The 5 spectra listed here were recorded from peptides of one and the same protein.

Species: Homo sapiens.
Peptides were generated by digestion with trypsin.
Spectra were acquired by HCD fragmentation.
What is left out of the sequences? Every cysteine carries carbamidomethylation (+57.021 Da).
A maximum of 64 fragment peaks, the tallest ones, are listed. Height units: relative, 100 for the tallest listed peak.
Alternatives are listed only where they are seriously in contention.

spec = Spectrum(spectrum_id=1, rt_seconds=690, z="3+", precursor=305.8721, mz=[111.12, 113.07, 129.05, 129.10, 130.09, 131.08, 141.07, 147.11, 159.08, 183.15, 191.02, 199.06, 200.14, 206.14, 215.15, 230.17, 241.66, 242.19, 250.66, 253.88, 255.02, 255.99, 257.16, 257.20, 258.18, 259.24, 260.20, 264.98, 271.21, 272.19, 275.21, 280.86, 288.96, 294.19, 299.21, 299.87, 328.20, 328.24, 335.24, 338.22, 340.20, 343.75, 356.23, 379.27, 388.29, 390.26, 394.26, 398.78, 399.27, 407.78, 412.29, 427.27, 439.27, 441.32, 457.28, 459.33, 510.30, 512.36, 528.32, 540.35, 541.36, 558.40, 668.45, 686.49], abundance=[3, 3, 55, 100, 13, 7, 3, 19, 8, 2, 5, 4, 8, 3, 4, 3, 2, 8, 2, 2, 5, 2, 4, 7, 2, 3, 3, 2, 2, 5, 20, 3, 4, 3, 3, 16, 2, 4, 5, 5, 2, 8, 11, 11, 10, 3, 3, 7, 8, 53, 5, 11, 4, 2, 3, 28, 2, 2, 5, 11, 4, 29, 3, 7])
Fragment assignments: 147.11 -> y1 +K, 275.21 -> y2 +K, 388.29 -> y3 +I, 459.33 -> y4 +A, 230.17 -> y4^2+, 558.40 -> y5 +V, 686.49 -> y6 +K, 343.75 -> y6^2+, 379.27 -> y7^2+ +A, 407.78 -> y8^2+ +G, 272.19 -> y8^3+, 159.08 -> b2 +TG, 457.28 -> b5 +AKV, 528.32 -> b6 +A, 129.10 -> y1-H2O, 130.09 -> y1-NH3, 257.20 -> y2-H2O, 258.18 -> y2-NH3, 441.32 -> y4-H2O, 335.24 -> y6-NH3^2+, 141.07 -> b2-H2O, 340.20 -> b4-H2O, 439.27 -> b5-H2O, 510.30 -> b6-H2O, 131.08 -> a2, 299.87 -> precursor-H2O^3+, 200.14 -> int. AK, 242.19 -> int. IK, 257.16 -> int. GAK, 299.21 -> int. AKV, 356.23 -> int. GAKV, 412.29 -> int. KVAI
Candidates: {"TGAKVAIKK": "secure"}

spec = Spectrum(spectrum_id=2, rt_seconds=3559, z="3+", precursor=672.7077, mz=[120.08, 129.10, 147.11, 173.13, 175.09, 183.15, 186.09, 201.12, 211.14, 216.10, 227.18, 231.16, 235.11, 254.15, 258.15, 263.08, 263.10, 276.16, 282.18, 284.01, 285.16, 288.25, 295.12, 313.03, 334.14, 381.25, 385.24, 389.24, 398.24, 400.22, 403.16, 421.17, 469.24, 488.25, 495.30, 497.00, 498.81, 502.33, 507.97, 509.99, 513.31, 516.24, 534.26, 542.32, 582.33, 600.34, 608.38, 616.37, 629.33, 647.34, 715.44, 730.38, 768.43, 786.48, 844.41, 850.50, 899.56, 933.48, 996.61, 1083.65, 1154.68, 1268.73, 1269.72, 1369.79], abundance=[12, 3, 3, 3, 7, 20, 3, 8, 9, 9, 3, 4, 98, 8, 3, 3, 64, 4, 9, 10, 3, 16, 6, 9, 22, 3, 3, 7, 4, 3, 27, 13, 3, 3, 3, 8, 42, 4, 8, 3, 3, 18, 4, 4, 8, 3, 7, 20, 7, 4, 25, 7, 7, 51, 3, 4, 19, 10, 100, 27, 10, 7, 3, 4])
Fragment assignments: 147.11 -> y1 +K, 276.16 -> y2 +E, 389.24 -> y3 +L, 502.33 -> y4 +L, 616.37 -> y5 +N, 715.44 -> y6 +V, 786.48 -> y7 +A, 899.56 -> y8 +L, 996.61 -> y9 +P, 498.81 -> y9^2+, 1083.65 -> y10 +S, 542.32 -> y10^2+, 1154.68 -> y11 +A, 1268.73 -> y12 +N, 1369.79 -> y13 +T, 263.10 -> b2 +DF, 334.14 -> b3 +A, 421.17 -> b4 +S, 534.26 -> b5 +I, 647.34 -> b6 +L, 933.48 -> b9 +TNA, 129.10 -> y1-H2O, 258.15 -> y2-H2O, 403.16 -> b4-H2O, 516.24 -> b5-H2O, 629.33 -> b6-H2O, 730.38 -> b7-H2O, 844.41 -> b8-H2O, 235.11 -> a2, 173.13 -> int. SI-CO, 183.15 -> int. PL-CO, 186.09 -> int. NA, 201.12 -> int. SI, 211.14 -> int. PL, 216.10 -> int. TN, 227.18 -> int. IL, 282.18 -> int. PLA, 285.16 -> int. AVN, 381.25 -> int. PLAV, 385.24 -> int. ASIL, 398.24 -> int. LAVN, 400.22 -> int. LTNA, 495.30 -> int. PLAVN, 608.38 -> int. PLAVNL, 120.08 -> immonium F
Candidates: {"DFASILTNASPLAVNLLEK": "secure"}

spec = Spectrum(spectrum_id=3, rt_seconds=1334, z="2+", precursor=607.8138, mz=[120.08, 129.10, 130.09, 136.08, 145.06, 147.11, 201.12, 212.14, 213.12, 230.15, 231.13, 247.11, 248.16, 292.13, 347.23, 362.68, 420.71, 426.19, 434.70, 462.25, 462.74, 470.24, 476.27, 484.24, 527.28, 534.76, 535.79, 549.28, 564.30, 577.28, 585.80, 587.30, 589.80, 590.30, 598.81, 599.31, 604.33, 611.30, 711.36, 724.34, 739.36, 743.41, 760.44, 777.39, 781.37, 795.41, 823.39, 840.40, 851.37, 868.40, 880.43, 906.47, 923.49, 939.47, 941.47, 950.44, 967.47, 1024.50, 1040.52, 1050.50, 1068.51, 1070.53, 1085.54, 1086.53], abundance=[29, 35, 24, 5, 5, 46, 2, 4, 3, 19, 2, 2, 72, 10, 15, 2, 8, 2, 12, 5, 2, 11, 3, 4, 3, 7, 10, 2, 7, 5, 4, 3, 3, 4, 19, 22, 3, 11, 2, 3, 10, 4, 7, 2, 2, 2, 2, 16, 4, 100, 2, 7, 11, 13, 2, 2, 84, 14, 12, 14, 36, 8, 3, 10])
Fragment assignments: 147.11 -> y1 +K, 248.16 -> y2 +T, 347.23 -> y3 +V, 476.27 -> y4 +E, 604.33 -> y5 +Q, 760.44 -> y6 +R, 923.49 -> y7 +Y, 462.25 -> y7^2+, 535.79 -> y8^2+ +F, 564.30 -> y9^2+ +G, 145.06 -> b2 +SG, 292.13 -> b3 +F, 611.30 -> b5 +YR, 739.36 -> b6 +Q, 868.40 -> b7 +E, 434.70 -> b7^2+, 967.47 -> b8 +V, 484.24 -> b8^2+, 1068.51 -> b9 +T, 534.76 -> b9^2+, 129.10 -> y1-H2O, 130.09 -> y1-NH3, 230.15 -> y2-H2O, 231.13 -> y2-NH3, 587.30 -> y5-NH3, 743.41 -> y6-NH3, 906.47 -> y7-NH3, 527.28 -> y8-NH3^2+, 851.37 -> b7-NH3, 426.19 -> b7-NH3^2+, 950.44 -> b8-NH3, 1050.50 -> b9-H2O, 711.36 -> a6, 840.40 -> a7, 939.47 -> a8, 1040.52 -> a9, 598.81 -> precursor-H2O^2+, 599.31 -> precursor-NH3^2+, 201.12 -> int. VT, 577.28 -> int. YRQE, 120.08 -> immonium F, 136.08 -> immonium Y
Candidates: {"SGFYRQEVTK": "secure"}

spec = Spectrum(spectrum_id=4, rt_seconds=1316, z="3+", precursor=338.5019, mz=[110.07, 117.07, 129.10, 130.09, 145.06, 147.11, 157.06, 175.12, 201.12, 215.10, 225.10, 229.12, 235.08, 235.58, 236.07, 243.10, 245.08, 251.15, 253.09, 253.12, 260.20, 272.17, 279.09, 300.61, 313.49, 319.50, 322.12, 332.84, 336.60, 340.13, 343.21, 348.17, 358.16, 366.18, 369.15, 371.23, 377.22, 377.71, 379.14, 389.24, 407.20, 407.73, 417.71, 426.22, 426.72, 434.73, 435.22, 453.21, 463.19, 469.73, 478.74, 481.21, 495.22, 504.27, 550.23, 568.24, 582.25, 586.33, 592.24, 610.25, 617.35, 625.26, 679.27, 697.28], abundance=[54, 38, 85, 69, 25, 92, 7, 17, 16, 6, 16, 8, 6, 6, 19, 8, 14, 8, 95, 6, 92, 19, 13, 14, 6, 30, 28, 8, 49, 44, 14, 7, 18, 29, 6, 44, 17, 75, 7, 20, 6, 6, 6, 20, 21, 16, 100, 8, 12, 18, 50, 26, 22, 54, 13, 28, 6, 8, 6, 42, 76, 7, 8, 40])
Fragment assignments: 147.11 -> y1 +K, 260.20 -> y2 +L, 389.24 -> y3 +Q[Deamidated], 504.27 -> y4 +D, 617.35 -> y5 +L, 377.71 -> y6^2+ +H, 435.22 -> y7^2+ +D, 478.74 -> y8^2+ +S, 319.50 -> y8^3+, 145.06 -> b2 +GS, 625.26 -> b6, 129.10 -> y1-H2O, 130.09 -> y1-NH3, 371.23 -> y3-H2O, 426.22 -> y7-H2O^2+, 469.73 -> y8-H2O^2+, 379.14 -> b4-H2O, 117.07 -> a2, 201.12 -> int. LD-CO, 225.10 -> int. DH-CO, 229.12 -> int. LD, 245.08 -> int. DQ[Deamidated], 251.15 -> int. HL, 253.09 -> int. DH, 322.12 -> int. SDH-H2O, 340.13 -> int. SDH, 358.16 -> int. LDQ[Deamidated], 366.18 -> int. DHL, 453.21 -> int. SDHL, 481.21 -> int. DHLD, 495.22 -> int. HLDQ[Deamidated], 110.07 -> immonium H, 426.72 -> y7-H2O^2+ M+1
Candidates: {"GSDHLDQ[Deamidated]LK": "secure"}

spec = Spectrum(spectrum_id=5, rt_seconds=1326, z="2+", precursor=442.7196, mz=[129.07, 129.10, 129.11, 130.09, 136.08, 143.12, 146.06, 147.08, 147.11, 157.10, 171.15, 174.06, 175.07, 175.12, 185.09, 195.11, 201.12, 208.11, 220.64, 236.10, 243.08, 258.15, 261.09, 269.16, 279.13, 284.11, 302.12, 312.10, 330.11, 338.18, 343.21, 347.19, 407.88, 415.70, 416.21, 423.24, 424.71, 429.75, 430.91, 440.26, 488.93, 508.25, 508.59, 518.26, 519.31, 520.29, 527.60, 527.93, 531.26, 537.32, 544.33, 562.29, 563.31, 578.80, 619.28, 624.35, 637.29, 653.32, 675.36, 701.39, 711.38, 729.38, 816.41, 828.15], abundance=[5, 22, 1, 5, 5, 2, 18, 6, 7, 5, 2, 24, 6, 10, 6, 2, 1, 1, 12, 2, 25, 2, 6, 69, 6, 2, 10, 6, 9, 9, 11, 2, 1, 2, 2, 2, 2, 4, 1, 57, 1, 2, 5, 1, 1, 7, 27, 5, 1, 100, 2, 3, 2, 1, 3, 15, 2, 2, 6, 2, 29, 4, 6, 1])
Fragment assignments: 175.12 -> y1 +R, 343.21 -> y3 +PA, 440.26 -> y4 +P, 220.64 -> y4^2+, 537.32 -> y5 +P, 269.16 -> y5^2+, 624.35 -> y6 +S, 711.38 -> y7 +S, 174.06 -> b1 +[Acetyl]-M, 261.09 -> b2 +S, 423.24 -> y4-NH3, 520.29 -> y5-NH3, 347.19 -> y7-H2O^2+, 243.08 -> b2-H2O, 330.11 -> b3-H2O, 146.06 -> a1, 147.08 -> int. SS-CO, 157.10 -> int. SP-CO, 175.07 -> int. SS, 185.09 -> int. SP, 195.11 -> int. PP
Candidates: {"[Acetyl]-MSSPPPAR": "secure"}

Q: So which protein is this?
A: Mitogen-activated protein kinase 12 (MAPK12, P53778).

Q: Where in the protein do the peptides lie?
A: MSSPPPAR (1-8), SGFYRQEVTK (9-18), TGAKVAIKK (49-57), GSDHLDQLK (228-236), DFASILTNASPLAVNLLEK (272-290).

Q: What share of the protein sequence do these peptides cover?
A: Of the 367 residues in the protein, the peptides cover 55, or 15%.